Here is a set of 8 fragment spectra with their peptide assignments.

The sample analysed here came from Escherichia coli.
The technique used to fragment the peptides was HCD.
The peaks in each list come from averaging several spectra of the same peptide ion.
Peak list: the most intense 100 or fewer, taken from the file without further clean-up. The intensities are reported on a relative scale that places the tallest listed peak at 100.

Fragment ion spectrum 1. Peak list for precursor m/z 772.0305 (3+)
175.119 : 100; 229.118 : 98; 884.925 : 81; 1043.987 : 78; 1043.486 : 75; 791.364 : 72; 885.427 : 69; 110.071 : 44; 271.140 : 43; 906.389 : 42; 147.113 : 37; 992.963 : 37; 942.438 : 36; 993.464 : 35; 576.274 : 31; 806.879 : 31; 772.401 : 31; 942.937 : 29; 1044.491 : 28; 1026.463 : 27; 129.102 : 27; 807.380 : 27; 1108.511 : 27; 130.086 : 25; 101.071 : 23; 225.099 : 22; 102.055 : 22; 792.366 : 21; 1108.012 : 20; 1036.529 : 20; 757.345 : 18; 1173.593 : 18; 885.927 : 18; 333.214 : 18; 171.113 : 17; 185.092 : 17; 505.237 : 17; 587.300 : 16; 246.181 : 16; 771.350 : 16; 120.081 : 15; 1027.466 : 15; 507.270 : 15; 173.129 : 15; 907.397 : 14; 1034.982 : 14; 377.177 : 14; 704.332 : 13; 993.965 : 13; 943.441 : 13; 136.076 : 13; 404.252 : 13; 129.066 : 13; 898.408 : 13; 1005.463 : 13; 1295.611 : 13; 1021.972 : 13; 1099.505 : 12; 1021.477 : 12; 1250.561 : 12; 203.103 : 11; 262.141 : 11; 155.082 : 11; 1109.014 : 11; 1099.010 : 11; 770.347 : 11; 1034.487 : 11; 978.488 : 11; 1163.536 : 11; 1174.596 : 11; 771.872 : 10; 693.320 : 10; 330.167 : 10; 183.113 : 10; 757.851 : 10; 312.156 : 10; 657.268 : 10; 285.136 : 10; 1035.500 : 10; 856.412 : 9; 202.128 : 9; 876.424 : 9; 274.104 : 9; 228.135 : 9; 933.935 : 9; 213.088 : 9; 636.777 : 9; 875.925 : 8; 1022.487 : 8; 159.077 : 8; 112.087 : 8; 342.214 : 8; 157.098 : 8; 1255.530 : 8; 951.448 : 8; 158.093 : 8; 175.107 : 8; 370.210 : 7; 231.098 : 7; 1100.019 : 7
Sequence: VETTDGVVQLSGTVDSQAQSDR with a sodium ion in place of a proton (+21.982 Da); the site is not settled (0.99)
From protein: Osmotically-inducible protein Y (osmY, P0AFH8)
Ion assignments: y1 175.12, b2 229.12, y17++ 884.93, y20++ M+1 1043.99, y20++ 1043.49, y7 791.36, y17++ M+1 885.43, y19++ 992.96, y18++ 942.44, y19++ M+1 993.46, y5 576.27, y15++ 806.88, y18++ M+1 942.94, y20++ M+2 1044.49, internal GV-CO 129.10, y15++ M+1 807.38, y21++ M+1 1108.51, imm. Q 101.07, imm. E 102.06, y7 M+1 792.37, y21++ 1108.01, y14++ 757.35, y17++ M+2 885.93, internal TT-H2O 185.09, y4 505.24, y20-H2O++ M+1 1034.98, y3 377.18, y6 704.33, y19++ M+2 993.97, y18++ M+2 943.44, y21-H2O++ M+1 1099.51, internal TT 203.10, y21++ M+2 1109.01, y21-H2O++ 1099.01, y20-H2O++ 1034.49, y13++ 693.32, b3 330.17, y14++ M+1 757.85, b3-H2O 312.16, y20-H2O++ M+2 1035.50, y16++ 856.41, y17-H2O++ M+1 876.42, internal TDG 274.10, internal VQ 228.14, internal ET-H2O 213.09, y12++ 636.78, y17-H2O++ 875.93, internal GT 159.08, imm. R-NH3 112.09, internal GV 157.10, y1-NH3 158.09, internal TT-CO 175.11, internal ET 231.10, y21-H2O++ M+2 1100.02

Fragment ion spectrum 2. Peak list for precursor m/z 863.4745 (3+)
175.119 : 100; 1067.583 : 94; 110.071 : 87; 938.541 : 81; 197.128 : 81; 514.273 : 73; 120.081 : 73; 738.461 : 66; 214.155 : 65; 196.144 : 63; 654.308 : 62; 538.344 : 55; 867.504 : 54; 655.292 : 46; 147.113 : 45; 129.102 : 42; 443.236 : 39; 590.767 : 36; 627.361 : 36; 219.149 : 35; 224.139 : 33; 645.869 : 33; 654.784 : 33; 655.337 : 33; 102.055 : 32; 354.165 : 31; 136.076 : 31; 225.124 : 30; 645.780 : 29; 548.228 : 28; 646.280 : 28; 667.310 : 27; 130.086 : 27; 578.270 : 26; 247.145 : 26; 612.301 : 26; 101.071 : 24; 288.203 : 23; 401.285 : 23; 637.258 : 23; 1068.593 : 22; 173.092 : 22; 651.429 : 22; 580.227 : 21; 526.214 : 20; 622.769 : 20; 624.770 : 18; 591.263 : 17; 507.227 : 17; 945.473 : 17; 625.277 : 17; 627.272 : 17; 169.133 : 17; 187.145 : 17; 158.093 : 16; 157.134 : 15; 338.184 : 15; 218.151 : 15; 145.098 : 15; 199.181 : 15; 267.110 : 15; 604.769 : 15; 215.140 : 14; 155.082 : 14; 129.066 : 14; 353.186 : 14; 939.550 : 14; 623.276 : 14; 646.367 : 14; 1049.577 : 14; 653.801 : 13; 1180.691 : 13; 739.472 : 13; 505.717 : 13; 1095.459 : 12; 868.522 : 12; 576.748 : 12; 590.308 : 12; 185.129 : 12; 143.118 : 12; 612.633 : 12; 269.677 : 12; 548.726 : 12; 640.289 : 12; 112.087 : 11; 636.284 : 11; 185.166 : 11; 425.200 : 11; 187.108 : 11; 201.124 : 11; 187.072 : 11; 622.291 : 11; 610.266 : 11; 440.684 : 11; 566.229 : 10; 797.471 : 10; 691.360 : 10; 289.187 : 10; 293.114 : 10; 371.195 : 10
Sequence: M[Oxidation]DQIRLTHLRQLEAESIHIIR (0.98)
Modified residues: oxidation on M1
Intensity explained: 31%
Backbone bonds with an ion: 9 of 20
From protein: Sulfate adenylyltransferase subunit 2 (cysD, P21156)
Ion assignments: y1 175.12, y9 1067.58, imm. H 110.07, y8 938.54, y6 738.46, y4 538.34, y7 867.50, imm. E 102.06, imm. Q 101.07, y2 288.20, y3 401.29, y9 M+1 1068.59, y5 651.43, y1-NH3 158.09, internal SIH 338.18, internal QLE-H2O 353.19, y8 M+1 939.55, y9-H2O 1049.58, y6 M+1 739.47, y7 M+1 868.52, y4++ 269.68, imm. R-NH3 112.09, internal QLE 371.20

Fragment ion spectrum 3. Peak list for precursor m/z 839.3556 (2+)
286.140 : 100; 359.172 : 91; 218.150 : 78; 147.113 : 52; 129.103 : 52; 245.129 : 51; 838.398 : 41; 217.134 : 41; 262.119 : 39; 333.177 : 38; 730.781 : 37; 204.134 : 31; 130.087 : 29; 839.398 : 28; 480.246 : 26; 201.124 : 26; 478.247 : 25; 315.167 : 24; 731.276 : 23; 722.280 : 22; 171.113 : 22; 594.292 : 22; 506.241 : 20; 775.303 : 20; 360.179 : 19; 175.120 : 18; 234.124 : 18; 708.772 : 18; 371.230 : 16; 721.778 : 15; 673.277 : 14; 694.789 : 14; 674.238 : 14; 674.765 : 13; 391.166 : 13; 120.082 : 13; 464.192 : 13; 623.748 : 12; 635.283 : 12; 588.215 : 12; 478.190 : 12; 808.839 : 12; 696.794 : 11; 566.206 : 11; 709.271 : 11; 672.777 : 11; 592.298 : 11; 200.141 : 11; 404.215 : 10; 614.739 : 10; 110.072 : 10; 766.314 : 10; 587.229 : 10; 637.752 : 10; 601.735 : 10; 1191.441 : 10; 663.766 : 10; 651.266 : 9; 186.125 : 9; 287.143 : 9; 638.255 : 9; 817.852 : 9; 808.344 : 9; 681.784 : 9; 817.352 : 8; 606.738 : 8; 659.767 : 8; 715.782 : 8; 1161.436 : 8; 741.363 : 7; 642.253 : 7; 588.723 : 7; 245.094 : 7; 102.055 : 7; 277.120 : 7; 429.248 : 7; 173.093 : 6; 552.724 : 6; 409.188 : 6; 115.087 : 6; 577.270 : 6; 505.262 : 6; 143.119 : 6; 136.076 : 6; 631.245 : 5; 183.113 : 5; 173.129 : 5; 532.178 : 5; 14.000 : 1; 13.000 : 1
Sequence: IGDISTSNEMSTADAK + a potassium ion in place of a proton (+37.956 Da) (site open) (0.99)
From protein: Uncharacterized protein YahO (yahO, P75694)
Ion assignments: b3 286.14, y2 218.15, y1 147.11, y1-H2O 129.10, y3 333.18, y1-NH3 130.09, y2-NH3 201.12, y3-H2O 315.17, b2 171.11, internal MSTA 391.17, y11-NH3++ 588.22, y13++ 696.79, y6 592.30, y2-H2O 200.14, y4 404.22, b3 M+1 287.14, y11-NH3++ M+1 588.72, y5 505.26, a2 143.12, y12-H2O++ 631.25

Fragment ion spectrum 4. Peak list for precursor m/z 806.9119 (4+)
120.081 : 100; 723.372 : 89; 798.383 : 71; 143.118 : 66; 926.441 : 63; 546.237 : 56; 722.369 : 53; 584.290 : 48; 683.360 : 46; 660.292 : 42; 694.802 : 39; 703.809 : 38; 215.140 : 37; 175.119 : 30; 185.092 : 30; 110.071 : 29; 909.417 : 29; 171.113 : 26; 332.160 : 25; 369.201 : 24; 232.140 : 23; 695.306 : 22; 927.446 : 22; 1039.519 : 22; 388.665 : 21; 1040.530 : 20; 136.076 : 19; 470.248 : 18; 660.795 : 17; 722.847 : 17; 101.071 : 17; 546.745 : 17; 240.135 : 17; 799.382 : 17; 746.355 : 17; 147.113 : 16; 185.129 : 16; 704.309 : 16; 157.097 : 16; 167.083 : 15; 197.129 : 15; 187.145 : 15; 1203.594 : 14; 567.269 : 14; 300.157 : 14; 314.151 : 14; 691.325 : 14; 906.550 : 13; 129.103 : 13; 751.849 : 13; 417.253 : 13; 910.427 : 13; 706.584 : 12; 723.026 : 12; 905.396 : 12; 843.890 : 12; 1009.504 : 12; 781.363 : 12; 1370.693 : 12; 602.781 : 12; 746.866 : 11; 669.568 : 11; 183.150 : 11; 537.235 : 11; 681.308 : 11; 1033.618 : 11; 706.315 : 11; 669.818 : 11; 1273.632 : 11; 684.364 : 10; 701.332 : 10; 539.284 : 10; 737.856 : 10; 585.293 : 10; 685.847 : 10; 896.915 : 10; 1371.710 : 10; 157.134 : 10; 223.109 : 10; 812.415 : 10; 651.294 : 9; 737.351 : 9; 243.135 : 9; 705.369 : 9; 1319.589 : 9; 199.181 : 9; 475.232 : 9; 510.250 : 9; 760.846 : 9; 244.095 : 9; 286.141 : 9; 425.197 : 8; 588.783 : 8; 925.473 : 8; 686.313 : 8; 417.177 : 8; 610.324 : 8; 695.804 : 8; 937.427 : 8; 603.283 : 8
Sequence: IIM[Oxidation]GLAGNLPDTVDIDSIPSFIQDVNTHGR (0.85); something unlisted (0.15)
Modified residues: oxidation on M3
Intensity explained: 38%
Backbone bonds with an ion: 12 of 29
From protein: L-serine dehydratase 2 (sdaB, P30744)
Ion assignments: imm. F 120.08, y7 798.38, y8 926.44, y5 584.29, y6 683.36, y1 175.12, imm. H 110.07, y8-NH3 909.42, internal PSF 332.16, y3 369.20, y2 232.14, y8 M+1 927.45, y9 1039.52, y9 M+1 1040.53, y4 470.25, imm. Q 101.07, y7 M+1 799.38, y5-NH3 567.27, internal PSF-H2O 314.15, y8-NH3 M+1 910.43, y7-NH3 781.36, y12 1370.69, y11 1273.63, y6 M+1 684.36, y5 M+1 585.29, y12++ 685.85, y12 M+1 1371.71, y19+++ 705.37, a2 199.18

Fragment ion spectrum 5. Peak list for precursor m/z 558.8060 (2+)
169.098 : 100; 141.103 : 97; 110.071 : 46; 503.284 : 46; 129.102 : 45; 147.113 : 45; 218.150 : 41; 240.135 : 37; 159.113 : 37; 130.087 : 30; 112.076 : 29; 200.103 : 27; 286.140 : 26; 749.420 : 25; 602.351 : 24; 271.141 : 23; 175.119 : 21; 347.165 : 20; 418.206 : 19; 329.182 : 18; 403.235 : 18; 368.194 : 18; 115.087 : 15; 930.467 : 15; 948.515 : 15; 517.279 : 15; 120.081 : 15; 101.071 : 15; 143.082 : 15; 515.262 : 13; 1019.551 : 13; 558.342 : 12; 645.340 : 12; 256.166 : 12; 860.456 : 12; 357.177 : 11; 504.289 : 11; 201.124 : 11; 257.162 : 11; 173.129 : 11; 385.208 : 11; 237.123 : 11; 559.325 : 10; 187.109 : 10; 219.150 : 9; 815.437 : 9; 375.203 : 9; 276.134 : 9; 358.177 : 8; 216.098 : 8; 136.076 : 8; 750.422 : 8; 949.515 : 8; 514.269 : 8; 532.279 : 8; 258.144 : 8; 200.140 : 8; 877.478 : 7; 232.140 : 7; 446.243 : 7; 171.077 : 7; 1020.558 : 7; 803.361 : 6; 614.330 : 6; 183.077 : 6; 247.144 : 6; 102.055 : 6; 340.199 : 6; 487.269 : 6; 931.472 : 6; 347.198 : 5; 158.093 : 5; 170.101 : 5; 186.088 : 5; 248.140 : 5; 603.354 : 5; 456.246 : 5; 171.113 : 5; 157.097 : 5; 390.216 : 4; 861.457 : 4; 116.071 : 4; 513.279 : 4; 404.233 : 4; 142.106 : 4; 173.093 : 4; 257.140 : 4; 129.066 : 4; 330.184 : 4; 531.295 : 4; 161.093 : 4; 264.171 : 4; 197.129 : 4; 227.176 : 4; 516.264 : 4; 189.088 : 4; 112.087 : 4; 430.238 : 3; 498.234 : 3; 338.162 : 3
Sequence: PAAQFVK[Formyl]EAK (0.99)
Modified residues: formylation on K7
Intensity explained: 70%
Backbone bonds with an ion: 8 of 9
From protein: Phosphocarrier protein HPr (ptsH, P0AA04)
Ion assignments: b2 169.10, a2 141.10, y4 503.28, y1-H2O 129.10, y1 147.11, y2 218.15, b3 240.14, y1-NH3 130.09, internal AQ 200.10, internal K[Formyl]E 286.14, y6 749.42, y5 602.35, internal AAQ 271.14, internal AAQF 418.21, y3-H2O 329.18, internal FVK[Formyl] 403.24, b4 368.19, internal AA-CO 115.09, y8 948.52, imm. F 120.08, imm. Q 101.07, internal AA 143.08, b5 515.26, y9 1019.55, internal VK[Formyl] 256.17, y7-NH3 860.46, internal K[Formyl]EA 357.18, y4 M+1 504.29, y2-NH3 201.12, internal VK[Formyl]E 385.21, internal FV-CO 219.15, internal QFV 375.20, internal QF 276.13, y6 M+1 750.42, y8 M+1 949.52, internal FVK[Formyl]E 532.28, internal K[Formyl]E-CO 258.14, y2-H2O 200.14, y7 877.48, internal AQFV 446.24, y9 M+1 1020.56, b6 614.33, internal FV 247.14, imm. E 102.06, a4 340.20, a5 487.27, b2 M+1 170.10, internal QF-CO 248.14, y5 M+1 603.35, internal VK[Formyl]EA 456.25, y7-NH3 M+1 861.46, internal FVK[Formyl] M+1 404.23, a2 M+1 142.11, y3-H2O M+1 330.18, internal QFVK[Formyl] 531.30, b5 M+1 516.26, y7-H2O++ 430.24, b5-NH3 498.23

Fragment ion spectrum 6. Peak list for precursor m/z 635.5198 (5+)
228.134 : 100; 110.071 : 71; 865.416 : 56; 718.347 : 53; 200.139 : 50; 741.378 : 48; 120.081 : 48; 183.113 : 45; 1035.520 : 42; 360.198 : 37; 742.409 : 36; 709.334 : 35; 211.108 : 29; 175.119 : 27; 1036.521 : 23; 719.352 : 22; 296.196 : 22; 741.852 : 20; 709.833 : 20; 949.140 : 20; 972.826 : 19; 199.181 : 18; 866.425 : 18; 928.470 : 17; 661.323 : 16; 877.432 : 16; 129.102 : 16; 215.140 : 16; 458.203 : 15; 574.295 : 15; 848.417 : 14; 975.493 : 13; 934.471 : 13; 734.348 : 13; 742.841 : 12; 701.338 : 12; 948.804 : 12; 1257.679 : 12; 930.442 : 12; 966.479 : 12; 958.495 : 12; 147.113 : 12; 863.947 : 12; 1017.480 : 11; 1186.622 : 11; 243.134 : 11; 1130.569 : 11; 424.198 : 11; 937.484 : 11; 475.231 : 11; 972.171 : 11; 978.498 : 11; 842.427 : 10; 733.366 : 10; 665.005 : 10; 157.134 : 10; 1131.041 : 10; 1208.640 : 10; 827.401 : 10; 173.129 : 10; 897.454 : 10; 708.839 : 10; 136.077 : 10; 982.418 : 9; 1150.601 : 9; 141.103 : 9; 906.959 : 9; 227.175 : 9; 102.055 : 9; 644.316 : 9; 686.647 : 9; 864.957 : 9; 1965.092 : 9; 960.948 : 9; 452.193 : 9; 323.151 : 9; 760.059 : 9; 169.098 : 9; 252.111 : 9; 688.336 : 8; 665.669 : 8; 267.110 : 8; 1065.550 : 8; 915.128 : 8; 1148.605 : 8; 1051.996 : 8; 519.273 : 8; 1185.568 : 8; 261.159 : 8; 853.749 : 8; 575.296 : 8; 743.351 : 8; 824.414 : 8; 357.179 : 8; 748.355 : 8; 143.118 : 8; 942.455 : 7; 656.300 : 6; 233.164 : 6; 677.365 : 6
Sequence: NHAM[Oxidation]LAGHSFHHEIATAIALGLFGSVDANR (0.85); something unlisted (0.15)
Modified residues: oxidation on M4
Intensity explained: 31%
Backbone bonds with an ion: 12 of 29
Ion assignments: imm. H 110.07, y8 865.42, y7 718.35, imm. F 120.08, y10 1035.52, y3 360.20, y1 175.12, y10 M+1 1036.52, y7 M+1 719.35, y8 M+1 866.43, y6 661.32, y4-NH3 458.20, y5 574.30, y4 475.23, y9 978.50, imm. E 102.06, b3 323.15, b2 252.11, y11 1148.61, b5-CH4SO 519.27, y5 M+1 575.30

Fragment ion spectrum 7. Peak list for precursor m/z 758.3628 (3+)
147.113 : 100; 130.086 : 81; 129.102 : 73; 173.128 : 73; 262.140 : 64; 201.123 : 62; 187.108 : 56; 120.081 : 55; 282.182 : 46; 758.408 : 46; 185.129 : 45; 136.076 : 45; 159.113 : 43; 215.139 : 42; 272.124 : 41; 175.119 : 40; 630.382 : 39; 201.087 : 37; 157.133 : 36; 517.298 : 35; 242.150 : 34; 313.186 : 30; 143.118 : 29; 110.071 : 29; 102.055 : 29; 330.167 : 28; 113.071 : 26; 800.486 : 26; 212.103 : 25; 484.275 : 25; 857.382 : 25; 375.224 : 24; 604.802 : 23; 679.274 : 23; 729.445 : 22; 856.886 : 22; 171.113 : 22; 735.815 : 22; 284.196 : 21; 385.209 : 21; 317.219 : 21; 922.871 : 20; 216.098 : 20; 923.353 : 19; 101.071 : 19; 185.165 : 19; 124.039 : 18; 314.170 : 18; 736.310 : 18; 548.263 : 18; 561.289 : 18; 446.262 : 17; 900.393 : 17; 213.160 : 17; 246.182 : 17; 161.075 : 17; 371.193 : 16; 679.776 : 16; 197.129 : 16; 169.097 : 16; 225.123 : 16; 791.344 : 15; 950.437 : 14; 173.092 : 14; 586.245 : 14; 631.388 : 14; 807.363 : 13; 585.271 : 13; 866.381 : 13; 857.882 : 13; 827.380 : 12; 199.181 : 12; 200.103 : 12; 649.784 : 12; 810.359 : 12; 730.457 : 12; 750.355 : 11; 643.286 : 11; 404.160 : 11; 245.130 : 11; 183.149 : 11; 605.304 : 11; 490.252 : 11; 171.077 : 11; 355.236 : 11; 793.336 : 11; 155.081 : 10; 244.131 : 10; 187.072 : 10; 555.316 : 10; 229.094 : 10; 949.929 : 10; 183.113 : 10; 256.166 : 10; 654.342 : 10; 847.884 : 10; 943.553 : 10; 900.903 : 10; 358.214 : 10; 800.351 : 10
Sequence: VSLELGGNAPFIVFDDADLDK + a potassium ion in place of a proton (+37.956 Da) (site open) (0.90)
From protein: Succinate-semialdehyde dehydrogenase [NADP(+)] GabD (gabD, P25526)
Ion assignments: y1 147.11, y1-NH3 130.09, y1-H2O 129.10, y2 262.14, b2 187.11, imm. F 120.08, b3-H2O 282.18, a2 159.11, imm. E 102.06, internal SLE 330.17, y3 375.22, y5 561.29, b2-H2O 169.10, y10-NH3++ 586.25, y16++ 866.38, y4 490.25, y2-H2O 244.13, internal GGN 229.09, internal PFI 358.21, y14-H2O++ 800.35

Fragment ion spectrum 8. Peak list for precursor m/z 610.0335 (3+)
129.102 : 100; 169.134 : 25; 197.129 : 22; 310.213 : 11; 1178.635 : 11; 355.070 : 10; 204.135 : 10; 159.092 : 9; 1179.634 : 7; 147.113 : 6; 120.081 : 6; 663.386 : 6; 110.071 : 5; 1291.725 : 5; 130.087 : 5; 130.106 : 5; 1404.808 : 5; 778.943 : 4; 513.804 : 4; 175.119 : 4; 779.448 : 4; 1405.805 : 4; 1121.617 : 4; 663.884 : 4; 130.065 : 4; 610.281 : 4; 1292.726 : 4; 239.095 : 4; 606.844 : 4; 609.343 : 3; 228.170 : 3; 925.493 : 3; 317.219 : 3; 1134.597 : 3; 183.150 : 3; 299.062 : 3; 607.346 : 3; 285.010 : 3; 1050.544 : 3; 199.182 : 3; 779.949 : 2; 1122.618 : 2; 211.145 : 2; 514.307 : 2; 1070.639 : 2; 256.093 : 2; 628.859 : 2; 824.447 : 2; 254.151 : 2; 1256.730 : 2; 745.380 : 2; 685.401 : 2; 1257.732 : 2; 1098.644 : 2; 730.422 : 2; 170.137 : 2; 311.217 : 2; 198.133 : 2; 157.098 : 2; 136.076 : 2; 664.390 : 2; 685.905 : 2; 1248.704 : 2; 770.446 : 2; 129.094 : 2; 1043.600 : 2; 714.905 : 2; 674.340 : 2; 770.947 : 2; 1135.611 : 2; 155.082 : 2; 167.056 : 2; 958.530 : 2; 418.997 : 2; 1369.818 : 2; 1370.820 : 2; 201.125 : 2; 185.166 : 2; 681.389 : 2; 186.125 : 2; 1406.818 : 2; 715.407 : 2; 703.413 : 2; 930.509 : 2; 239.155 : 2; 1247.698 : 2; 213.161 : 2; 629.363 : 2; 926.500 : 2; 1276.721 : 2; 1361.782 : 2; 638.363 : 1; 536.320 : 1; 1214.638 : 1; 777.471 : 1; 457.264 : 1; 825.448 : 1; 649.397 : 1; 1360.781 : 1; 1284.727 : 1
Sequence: VKPVLLGPVTWLWLGK plus a sodium ion in place of a proton (+21.982 Da), site not determined (0.99)
From protein: 5-methyltetrahydropteroyltriglutamate--homocysteine methyltransferase (metE, P25665)
Ion assignments: y10 1178.64, b4-NH3++ 204.14, imm. W 159.09, y10 M+1 1179.63, y11 1291.73, y12 1404.81, y12 M+1 1405.81, y9 1121.62, y11 M+1 1292.73, b2 228.17, y7 925.49, b6-NH3++ 317.22, y9 M+1 1122.62, b2-NH3 211.15, y6 824.45, y12 M+2 1406.82, y7 M+1 926.50, y5 638.36, y6 M+1 825.45